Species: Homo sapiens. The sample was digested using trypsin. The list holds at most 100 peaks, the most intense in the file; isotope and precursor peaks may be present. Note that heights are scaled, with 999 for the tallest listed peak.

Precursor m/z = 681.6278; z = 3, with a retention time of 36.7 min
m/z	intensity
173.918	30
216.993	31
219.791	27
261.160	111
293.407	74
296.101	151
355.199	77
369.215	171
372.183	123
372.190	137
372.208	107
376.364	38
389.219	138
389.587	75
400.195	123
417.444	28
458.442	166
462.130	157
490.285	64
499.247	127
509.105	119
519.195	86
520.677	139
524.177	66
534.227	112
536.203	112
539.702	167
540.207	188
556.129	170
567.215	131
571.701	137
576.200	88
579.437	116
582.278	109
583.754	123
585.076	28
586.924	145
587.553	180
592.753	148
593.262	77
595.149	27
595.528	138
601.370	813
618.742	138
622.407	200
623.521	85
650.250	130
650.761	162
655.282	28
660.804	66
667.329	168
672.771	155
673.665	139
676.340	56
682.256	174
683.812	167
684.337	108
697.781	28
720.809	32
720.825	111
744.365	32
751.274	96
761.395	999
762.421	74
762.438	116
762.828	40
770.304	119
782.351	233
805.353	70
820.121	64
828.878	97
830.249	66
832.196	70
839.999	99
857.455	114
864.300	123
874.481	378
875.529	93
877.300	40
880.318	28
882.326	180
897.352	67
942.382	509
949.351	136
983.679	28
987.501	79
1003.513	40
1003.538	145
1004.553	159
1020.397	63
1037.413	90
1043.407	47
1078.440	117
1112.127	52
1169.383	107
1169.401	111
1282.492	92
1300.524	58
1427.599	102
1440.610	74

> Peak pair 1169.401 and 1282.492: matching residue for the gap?
The spacing of 113.091 matches leucine or isoleucine (L/I), whose residue mass is 113.084.

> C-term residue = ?
Lysine, i.e. K.

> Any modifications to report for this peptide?
Reportable modification: yes; phosphorylation on S5, carbamidomethylation on C8 and carbamidomethylation on C11.

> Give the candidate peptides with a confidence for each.
KPEGS(+79.97)WDC(+57.02)ELC(+57.02)LVQNK - 99%

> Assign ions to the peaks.
261.160 y2 | 389.219 y3 | 601.370 y5 | 761.395 y6 | 874.481 y7 | 1003.513 y8 | 582.278 y9 2+ | 355.199 b3 | 880.318 b7 | 520.677 b8 2+ | 1169.401 b9 | 1282.492 b10 | 372.190 y3-NH3 | 744.365 y6-NH3 | 857.455 y7-NH3 | 667.329 b6-H3PO4 | 782.351 b7-H3PO4 | 942.382 b8-H3PO4 | 576.200 b9-H2O 2+ | 592.753 b10-H3PO4 2+ | 672.771 b11-H3PO4 2+

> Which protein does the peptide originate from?
Nuclear pore complex protein Nup153 (NUP153, P49790), residues 850 to 865.